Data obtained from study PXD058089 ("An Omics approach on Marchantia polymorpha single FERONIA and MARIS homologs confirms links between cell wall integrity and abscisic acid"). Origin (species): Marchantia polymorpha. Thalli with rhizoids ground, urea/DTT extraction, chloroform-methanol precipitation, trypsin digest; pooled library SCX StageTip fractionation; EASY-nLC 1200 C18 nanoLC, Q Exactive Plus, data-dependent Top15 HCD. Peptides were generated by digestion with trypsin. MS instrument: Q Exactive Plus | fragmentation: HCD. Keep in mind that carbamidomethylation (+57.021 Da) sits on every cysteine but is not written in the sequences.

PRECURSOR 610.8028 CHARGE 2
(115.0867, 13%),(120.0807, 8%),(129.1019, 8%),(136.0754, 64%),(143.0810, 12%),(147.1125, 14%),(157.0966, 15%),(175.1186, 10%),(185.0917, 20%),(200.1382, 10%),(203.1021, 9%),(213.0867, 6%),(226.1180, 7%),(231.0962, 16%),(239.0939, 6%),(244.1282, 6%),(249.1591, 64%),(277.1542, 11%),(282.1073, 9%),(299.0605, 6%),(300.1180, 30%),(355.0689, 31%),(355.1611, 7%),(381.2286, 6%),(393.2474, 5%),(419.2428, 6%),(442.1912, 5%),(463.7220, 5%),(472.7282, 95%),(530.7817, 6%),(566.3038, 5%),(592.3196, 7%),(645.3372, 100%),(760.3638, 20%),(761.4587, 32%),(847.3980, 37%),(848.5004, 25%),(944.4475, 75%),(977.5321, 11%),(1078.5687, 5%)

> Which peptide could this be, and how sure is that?
LYPSDPEMLR - 0.99

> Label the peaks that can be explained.
136.0754 = immonium Y, 157.0966 = int PS-CO, 175.1186 = y1, 185.0917 = int PS, 213.0867 = int DP, 249.1591 = a2, 277.1542 = b2, 282.1073 = int PSD-H2O, 300.1180 = int PSD, 419.2428 = y3, 463.7220 = y8-H2O^2+, 472.7282 = y8^2+, 645.3372 = y5, 760.3638 = y6, 847.3980 = y7, 944.4475 = y8

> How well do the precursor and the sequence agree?
The calculated m/z comes out at 610.8026, for an error of +0.3 ppm.

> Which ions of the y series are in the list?
y1, y3, y5, y6, y7 and y8.

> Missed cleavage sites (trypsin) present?
None.

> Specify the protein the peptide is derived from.
Glutathione S-transferase C-terminal domain-containing protein (Mp_3g19170, A0AAF6B2G5), residues 96 to 105 (other genes whose proteins hold it: 1).